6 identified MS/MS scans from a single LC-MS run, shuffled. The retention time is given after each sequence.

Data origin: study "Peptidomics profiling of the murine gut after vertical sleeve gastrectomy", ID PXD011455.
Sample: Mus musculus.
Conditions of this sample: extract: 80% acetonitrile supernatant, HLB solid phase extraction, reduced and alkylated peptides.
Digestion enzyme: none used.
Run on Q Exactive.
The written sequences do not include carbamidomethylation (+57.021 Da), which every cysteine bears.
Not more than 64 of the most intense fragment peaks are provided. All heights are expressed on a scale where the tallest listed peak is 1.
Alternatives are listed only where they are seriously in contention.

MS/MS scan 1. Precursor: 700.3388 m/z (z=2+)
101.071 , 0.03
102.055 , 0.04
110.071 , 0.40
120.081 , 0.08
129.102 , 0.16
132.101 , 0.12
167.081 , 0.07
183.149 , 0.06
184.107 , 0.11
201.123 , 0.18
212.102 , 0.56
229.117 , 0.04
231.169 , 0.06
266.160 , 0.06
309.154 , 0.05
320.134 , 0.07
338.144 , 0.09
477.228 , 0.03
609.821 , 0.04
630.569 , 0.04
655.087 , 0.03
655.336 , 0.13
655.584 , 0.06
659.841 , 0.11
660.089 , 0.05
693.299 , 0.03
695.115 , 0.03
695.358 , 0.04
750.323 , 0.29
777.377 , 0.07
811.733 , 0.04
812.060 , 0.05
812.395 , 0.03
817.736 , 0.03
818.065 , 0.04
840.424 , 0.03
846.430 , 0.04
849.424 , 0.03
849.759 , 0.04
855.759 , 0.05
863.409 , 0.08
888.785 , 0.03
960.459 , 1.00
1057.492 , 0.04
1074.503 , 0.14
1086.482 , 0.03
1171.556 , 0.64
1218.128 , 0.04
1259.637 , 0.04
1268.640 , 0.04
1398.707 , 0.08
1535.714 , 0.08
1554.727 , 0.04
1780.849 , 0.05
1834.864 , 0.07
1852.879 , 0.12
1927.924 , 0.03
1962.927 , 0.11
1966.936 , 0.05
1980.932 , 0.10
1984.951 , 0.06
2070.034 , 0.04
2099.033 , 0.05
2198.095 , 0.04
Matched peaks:
477.228 → y4+
693.299 → y6+
750.323 → y7+
863.409 → y8+
960.459 → y9+
1074.503 → y10+
1171.556 → y11+
229.117 → b2+
129.102 → y1-H2O+
777.377 → b8-NH3+
201.123 → a2+
309.154 → internal PNP
102.055 → Imm-E
Likeliest peptide: DIPNPIGSENSEK 0.99
Elution time: 40.8 minutes

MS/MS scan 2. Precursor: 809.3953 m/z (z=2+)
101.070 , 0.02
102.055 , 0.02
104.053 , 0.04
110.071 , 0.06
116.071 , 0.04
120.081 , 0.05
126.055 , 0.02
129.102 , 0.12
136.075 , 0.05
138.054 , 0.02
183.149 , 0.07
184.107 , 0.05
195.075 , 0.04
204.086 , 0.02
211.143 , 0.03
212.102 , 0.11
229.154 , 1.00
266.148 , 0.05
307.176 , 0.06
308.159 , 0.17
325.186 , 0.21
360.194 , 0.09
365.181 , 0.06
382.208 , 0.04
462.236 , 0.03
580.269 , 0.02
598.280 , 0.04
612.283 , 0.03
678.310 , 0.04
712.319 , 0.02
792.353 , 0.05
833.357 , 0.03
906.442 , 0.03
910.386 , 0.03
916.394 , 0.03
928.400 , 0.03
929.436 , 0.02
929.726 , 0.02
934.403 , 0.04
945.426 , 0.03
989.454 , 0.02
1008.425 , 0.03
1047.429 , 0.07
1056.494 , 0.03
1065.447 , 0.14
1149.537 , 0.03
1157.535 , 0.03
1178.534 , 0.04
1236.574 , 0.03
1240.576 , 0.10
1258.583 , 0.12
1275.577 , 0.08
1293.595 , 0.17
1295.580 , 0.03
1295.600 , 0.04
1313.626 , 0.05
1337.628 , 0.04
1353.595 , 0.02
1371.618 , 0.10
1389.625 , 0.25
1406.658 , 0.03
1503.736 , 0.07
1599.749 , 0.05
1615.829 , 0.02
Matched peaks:
229.154 → y2+
360.194 → y3+
1149.537 → y10+
1236.574 → y11+
1293.595 → y12+
1406.658 → y13+
1503.736 → y14+
212.102 → b2+
325.186 → b3+
382.208 → b4+
598.280 → b6+
712.319 → b7+
928.400 → b9+
1056.494 → b10+
1157.535 → b11+
1258.583 → b12+
1389.625 → b13+
211.143 → y2-H2O+
1275.577 → y12-H2O+
195.075 → b2-NH3+
307.176 → b3-H2O+
308.159 → b3-NH3+
365.181 → b4-NH3+
580.269 → b6-H2O+
910.386 → b9-H2O+
1240.576 → b12-H2O+
1371.618 → b13-H2O+
184.107 → a2+
462.236 → internal KTTM
102.055 → Imm-E
104.053 → Imm-M
Likeliest peptide: NPIGSENSEKTTMPL 0.99
Elution time: 42.5 minutes

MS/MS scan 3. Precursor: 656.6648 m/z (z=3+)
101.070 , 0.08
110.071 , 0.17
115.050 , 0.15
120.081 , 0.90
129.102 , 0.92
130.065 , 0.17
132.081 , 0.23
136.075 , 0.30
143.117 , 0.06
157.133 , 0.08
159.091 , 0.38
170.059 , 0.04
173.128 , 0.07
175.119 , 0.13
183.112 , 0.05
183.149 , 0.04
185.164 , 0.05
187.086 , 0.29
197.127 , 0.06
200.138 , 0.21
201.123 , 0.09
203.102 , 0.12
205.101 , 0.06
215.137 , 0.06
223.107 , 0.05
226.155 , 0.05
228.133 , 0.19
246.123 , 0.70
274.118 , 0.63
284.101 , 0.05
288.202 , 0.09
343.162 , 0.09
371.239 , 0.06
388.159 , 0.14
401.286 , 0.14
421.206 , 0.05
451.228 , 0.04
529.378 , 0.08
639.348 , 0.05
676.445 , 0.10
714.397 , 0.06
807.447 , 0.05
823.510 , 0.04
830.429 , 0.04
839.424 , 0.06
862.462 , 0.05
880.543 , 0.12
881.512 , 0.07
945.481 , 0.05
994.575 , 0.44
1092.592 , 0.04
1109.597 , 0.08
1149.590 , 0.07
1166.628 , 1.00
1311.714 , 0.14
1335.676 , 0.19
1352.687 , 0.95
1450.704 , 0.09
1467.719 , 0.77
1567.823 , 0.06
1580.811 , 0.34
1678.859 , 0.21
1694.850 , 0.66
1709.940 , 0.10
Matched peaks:
175.119 → y1+
288.202 → y2+
401.286 → y3+
529.378 → y4+
676.445 → y5+
823.510 → y6+
880.543 → y7+
994.575 → y8+
1109.597 → y9+
1166.628 → y10+
1352.687 → y11+
1467.719 → y12+
1580.811 → y13+
1694.850 → y14+
274.118 → b2+
388.159 → b3+
1092.592 → y9-NH3+
1149.590 → y10-NH3+
1335.676 → y11-NH3+
1450.704 → y12-NH3+
839.424 → y14-NH3++
246.123 → a2+
200.138 → internal NL-CO
228.133 → internal NL
120.081 → Imm-F
159.091 → Imm-W
Likeliest peptide: SWNLDWGDNGFFKILR 0.99
Elution time: 69.8 minutes

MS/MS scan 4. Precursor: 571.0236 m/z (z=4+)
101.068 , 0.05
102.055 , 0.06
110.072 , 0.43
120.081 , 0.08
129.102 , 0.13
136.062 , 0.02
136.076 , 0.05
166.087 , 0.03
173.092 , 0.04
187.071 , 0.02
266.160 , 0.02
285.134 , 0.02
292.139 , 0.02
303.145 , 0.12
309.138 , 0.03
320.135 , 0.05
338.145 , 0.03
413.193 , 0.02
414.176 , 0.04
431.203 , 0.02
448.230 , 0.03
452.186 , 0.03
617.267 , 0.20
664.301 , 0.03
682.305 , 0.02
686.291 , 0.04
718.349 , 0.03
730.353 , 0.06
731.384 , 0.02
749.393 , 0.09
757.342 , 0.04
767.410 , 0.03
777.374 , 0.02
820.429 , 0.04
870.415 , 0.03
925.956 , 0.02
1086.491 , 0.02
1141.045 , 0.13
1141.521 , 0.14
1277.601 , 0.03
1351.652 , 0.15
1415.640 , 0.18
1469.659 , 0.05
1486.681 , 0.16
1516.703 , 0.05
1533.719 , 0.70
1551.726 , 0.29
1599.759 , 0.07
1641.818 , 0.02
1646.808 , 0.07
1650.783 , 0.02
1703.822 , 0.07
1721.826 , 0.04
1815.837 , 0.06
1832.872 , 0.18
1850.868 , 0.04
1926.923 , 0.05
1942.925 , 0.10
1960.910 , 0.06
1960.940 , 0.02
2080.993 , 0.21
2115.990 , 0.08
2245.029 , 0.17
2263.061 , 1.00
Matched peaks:
166.087 → y1+
303.145 → y2+
431.203 → y3+
617.267 → y5+
309.138 → y5++
730.353 → y6+
1415.640 → y11+
1486.681 → y12+
1599.759 → y13+
1815.837 → y15+
2080.993 → y17+
338.145 → b3+
1551.726 → b13+
1721.826 → b15+
1850.868 → b16+
2115.990 → b18+
285.134 → y2-H2O+
413.193 → y3-H2O+
414.176 → y3-NH3+
1469.659 → y12-NH3+
320.135 → b3-H2O+
448.230 → b4-H2O+
664.301 → b6-H2O+
1533.719 → b13-H2O+
1646.808 → b14-H2O+
1703.822 → b15-H2O+
1832.872 → b16-H2O+
102.055 → a1+
173.092 → a2+
1141.045 → parent++
187.071 → internal GE
266.160 → internal HK
452.186 → internal GEQH
110.072 → Imm-H
120.081 → Imm-F
136.076 → Imm-Y
Likeliest peptide: EAHKSEIAHRYNDLGEQHF 0.99
Elution time: 30.6 minutes

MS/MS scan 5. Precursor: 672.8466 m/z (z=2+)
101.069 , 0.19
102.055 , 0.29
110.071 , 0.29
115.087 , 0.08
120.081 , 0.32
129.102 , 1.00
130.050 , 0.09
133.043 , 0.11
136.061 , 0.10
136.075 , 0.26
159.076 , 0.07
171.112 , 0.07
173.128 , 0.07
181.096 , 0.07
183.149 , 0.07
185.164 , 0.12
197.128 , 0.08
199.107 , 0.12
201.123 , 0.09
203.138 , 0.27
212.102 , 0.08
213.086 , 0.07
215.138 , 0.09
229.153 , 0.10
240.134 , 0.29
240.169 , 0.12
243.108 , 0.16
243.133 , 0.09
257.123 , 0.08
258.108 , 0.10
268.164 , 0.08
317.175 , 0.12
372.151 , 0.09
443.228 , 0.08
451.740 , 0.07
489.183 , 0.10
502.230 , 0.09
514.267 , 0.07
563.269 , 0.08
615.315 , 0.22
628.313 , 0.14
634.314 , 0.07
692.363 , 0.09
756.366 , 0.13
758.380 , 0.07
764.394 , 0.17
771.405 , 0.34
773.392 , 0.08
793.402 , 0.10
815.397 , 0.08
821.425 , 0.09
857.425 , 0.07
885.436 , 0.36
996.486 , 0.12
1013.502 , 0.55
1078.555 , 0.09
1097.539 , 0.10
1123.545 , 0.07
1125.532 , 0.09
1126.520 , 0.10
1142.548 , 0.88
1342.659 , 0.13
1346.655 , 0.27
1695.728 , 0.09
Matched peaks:
203.138 → y2+
502.230 → b4+
615.315 → b5+
771.405 → b7+
885.436 → b8+
443.228 → b8++
1013.502 → b9+
1142.548 → b10+
628.313 → b11++
240.134 → b2-H2O+
996.486 → b9-NH3+
1078.555 → b10-CH4SO+
1125.532 → b10-NH3+
563.269 → b10-NH3++
372.151 → internal NQE
514.267 → internal PM(+15.99)IGV
101.069 → Imm-Q
102.055 → Imm-E
Likeliest peptide: KEPM(+15.99)IGVNQELA 0.98
Elution time: 40.5 minutes

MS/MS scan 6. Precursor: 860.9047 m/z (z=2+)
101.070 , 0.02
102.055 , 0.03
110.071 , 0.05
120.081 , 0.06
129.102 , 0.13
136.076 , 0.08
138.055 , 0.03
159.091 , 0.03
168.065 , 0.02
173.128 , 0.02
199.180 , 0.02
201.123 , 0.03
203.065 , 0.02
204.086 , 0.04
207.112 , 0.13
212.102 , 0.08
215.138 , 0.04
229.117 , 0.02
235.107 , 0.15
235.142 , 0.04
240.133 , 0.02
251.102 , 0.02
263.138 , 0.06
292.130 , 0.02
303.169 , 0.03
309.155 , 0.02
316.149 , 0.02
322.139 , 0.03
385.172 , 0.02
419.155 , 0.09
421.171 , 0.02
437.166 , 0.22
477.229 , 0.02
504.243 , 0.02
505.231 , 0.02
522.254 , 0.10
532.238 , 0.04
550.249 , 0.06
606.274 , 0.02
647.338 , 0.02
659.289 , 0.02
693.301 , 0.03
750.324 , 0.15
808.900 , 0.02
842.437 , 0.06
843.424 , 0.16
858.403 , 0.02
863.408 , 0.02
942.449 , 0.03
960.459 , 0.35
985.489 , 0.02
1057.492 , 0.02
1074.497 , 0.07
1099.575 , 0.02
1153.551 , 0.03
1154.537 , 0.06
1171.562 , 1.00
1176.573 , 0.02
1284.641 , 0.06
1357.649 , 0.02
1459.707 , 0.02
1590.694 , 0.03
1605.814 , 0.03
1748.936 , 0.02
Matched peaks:
477.229 → y4+
606.274 → y5+
693.301 → y6+
750.324 → y7+
863.408 → y8+
960.459 → y9+
1074.497 → y10+
1171.562 → y11+
1284.641 → y12+
235.107 → b2+
322.139 → b3+
437.166 → b4+
550.249 → b5+
858.403 → b8+
129.102 → y1-H2O+
942.449 → y9-H2O+
1153.551 → y11-H2O+
1154.537 → y11-NH3+
419.155 → b4-H2O+
532.238 → b5-H2O+
207.112 → a2+
522.254 → a5+
201.123 → internal DI-CO
203.065 → internal SD
212.102 → internal PN
229.117 → internal DI
309.155 → internal PNP
316.149 → internal SDI
102.055 → Imm-E
120.081 → Imm-F
Likeliest peptide: SFSDIPNPIGSENSEK 0.99
Elution time: 48.5 minutes